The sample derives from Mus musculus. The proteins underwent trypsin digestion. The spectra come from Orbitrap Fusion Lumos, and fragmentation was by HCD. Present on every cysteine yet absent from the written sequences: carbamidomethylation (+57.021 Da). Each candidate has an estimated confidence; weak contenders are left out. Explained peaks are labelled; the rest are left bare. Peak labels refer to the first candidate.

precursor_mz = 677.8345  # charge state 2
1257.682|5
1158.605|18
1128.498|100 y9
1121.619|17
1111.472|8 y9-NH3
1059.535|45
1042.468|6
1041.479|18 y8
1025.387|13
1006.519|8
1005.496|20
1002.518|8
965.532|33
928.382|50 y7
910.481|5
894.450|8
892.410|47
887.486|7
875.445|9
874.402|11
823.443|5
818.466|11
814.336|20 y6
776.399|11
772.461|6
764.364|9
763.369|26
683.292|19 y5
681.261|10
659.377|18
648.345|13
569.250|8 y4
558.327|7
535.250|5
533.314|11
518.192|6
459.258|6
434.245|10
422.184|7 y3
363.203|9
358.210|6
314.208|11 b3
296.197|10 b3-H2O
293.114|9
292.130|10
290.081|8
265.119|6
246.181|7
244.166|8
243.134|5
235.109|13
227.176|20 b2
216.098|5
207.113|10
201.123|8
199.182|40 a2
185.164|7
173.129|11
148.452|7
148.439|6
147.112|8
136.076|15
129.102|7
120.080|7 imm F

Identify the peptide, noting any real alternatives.
  LISLNMNFCSR	very high